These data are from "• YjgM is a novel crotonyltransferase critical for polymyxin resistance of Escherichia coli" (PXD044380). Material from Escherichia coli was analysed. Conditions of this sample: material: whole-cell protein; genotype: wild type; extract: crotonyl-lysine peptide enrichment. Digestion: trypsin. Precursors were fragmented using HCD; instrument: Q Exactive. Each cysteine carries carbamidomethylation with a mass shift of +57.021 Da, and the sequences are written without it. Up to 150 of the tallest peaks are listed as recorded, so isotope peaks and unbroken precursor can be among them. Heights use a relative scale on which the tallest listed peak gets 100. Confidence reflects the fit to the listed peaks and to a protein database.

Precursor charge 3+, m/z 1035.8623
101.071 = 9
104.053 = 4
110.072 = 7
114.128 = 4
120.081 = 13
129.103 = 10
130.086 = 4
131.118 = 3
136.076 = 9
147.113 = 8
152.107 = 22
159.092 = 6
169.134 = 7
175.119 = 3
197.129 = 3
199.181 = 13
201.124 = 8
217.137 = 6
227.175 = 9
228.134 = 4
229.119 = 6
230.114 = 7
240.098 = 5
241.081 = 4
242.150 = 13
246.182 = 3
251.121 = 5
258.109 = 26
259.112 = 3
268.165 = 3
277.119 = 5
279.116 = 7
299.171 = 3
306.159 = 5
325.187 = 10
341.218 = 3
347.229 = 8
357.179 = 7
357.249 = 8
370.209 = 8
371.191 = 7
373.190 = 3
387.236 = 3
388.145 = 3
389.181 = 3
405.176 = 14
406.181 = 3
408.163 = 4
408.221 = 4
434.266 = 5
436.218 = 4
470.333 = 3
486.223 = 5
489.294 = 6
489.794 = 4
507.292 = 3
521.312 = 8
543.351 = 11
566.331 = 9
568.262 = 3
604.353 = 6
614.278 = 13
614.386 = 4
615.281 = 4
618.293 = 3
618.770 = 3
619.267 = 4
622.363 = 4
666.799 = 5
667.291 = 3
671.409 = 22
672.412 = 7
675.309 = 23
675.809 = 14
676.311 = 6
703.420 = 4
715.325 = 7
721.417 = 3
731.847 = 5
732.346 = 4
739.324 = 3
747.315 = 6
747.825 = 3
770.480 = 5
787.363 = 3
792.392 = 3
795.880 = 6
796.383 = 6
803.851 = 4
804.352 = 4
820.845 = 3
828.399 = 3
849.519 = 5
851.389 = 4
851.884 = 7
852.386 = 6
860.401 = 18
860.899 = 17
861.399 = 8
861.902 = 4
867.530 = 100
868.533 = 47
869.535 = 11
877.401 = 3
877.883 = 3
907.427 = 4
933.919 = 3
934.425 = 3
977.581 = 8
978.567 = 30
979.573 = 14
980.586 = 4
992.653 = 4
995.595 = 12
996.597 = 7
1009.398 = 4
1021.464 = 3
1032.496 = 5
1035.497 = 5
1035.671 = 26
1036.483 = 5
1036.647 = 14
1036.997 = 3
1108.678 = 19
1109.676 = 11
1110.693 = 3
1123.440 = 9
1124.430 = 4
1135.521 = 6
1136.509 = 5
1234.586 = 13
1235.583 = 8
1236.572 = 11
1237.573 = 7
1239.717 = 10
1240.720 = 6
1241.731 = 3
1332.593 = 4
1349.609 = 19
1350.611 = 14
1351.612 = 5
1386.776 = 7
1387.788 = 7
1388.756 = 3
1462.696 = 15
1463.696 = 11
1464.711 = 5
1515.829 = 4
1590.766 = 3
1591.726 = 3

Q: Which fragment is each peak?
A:
| m/z | ion |
|---|---|
| 147.11 | y1 +K |
| 246.18 | y2 +V |
| 347.23 | y3 +T |
| 543.35 | y4 +K(cr) |
| 614.39 | y5 +A |
| 671.41 | y6 +G |
| 770.48 | y7 +V |
| 867.53 | y8 +P |
| 434.27 | y8++ |
| 995.60 | y9 +Q |
| 1108.68 | y10 +I |
| 1239.72 | y11 +M |
| 1386.78 | y12 +F |
| 1515.83 | y13 +E |
| 227.18 | b2 +II |
| 341.22 | b3 +N |
| 792.39 | b8 |
| 907.43 | b9 +D |
| 1021.46 | b10 +N |
| 1135.52 | b11 +N |
| 568.26 | b11++ |
| 1234.59 | b12 +V |
| 1349.61 | b13 +D |
| 675.31 | b13++ |
| 1462.70 | b14 +I |
| 731.85 | b14++ |
| 1590.77 | b15 +Q |
| 795.88 | b15++ |
| 860.40 | b16++ +E |
| 129.10 | y1-H2O |
| 130.09 | y1-NH3 |
| 849.52 | y8-H2O |
| 977.58 | y9-H2O |
| 978.57 | y9-NH3 |
| 489.29 | y9-H2O++ |
| 1332.59 | b13-NH3 |
| 666.80 | b13-NH3++ |
| 787.36 | b15-NH3++ |
| 851.39 | b16-H2O++ |
| 851.88 | b16-NH3++ |
| 199.18 | a2 |
| 169.13 | internal PV-CO |
| 197.13 | internal PV |
| 201.12 | internal TV |
| 228.13 | internal IN |
| 229.12 | internal DI |
| 230.11 | internal QE-CO |
| 240.10 | internal QE-H2O |
| 242.15 | internal IQ |
| 251.12 | internal FM-CO |
| 258.11 | internal QE |
| 268.17 | internal AK(cr) |
| 277.12 | internal EF |
| 279.12 | internal FM |
| 325.19 | internal QPV |
| 357.18 | internal DIQ |
| 371.19 | internal IQE |
| 373.19 | internal MIQ |
| 405.18 | internal QEF |
| 486.22 | internal DIQE |
| 521.31 | internal PVGAK(cr) |
| 101.07 | imm(Q) |
| 104.05 | imm(M) |
| 110.07 | imm(H) |
| 120.08 | imm(F) |
| 259.11 | internal QE isotope |
| 406.18 | internal QEF isotope |
| 489.79 | y9-H2O++ isotope |
| 672.41 | y6 isotope |
| 675.81 | b13++ isotope |
| 676.31 | b13++ 2nd isotope |
| 732.35 | b14++ isotope |
| 796.38 | b15++ isotope |
| 852.39 | b16-NH3++ isotope |
| 860.90 | b16++ isotope |
| 861.40 | b16++ 2nd isotope |
| 861.90 | b16++ 3rd isotope |
| 868.53 | y8 isotope |
| 869.54 | y8 2nd isotope |
| 979.57 | y9-NH3 isotope |
| 996.60 | y9 isotope |
| 1109.68 | y10 isotope |
| 1235.58 | b12 isotope |
| 1240.72 | y11 isotope |
| 1241.73 | y11 2nd isotope |
| 1350.61 | b13 isotope |
| 1351.61 | b13 2nd isotope |
| 1387.79 | y12 isotope |
| 1463.70 | b14 isotope |
| 1464.71 | b14 2nd isotope |

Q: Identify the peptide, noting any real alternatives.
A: IINGGEHADNNVDIQEFMIQPVGAK(cr)TVK
How sure: 90%

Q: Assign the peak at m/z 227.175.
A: m/z 227.175 corresponds to b2, i.e. the first 2 residues (II), charge 1+.